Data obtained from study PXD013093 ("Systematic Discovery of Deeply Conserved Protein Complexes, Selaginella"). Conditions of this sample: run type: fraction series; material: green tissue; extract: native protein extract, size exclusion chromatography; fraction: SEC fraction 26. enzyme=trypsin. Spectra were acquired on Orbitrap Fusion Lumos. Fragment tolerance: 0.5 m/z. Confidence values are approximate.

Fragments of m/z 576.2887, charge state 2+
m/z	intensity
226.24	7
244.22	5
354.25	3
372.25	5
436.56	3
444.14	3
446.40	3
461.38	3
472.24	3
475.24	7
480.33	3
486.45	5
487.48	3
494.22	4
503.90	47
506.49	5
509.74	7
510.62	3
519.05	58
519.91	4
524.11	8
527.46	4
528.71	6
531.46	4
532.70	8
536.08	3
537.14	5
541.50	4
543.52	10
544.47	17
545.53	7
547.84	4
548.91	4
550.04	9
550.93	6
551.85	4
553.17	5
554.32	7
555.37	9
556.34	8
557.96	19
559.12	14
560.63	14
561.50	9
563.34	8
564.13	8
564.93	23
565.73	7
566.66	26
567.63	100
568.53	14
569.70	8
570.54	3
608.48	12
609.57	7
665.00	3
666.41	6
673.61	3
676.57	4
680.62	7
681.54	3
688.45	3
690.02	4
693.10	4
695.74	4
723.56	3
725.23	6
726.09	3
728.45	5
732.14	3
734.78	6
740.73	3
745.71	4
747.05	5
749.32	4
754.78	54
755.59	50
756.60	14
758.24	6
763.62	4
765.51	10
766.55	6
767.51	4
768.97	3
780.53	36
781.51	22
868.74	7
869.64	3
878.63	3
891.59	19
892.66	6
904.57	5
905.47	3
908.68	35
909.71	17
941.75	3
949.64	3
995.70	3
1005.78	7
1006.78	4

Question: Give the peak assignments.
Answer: 461.38 y4, 608.48 y5, 723.56 y6, 780.53 y7, 908.68 y8, 519.05 y9²⁺, 244.22 b2, 372.25 b3, 544.47 b5, 904.57 b8, 891.59 y8-NH3, 226.24 b2-H2O, 354.25 b3-H2O, 567.63 p-H2O²⁺, 545.53 b5 13C, 781.51 y7 13C, 892.66 y8-NH3 13C, 905.47 b8 13C, 909.71 y8 13C

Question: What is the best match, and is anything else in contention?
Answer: DKQGDFNVTK
Estimated probability: 99%
Competing matches: n/a

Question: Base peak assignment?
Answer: m/z 567.63 represents p-H2O²⁺, namely the whole peptide after loss of water.

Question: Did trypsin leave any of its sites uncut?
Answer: Yes, 1: after K2.

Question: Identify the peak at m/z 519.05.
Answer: Identity of m/z 519.05: y9²⁺ - the last 9 residues (KQGDFNVTK), charge 2+.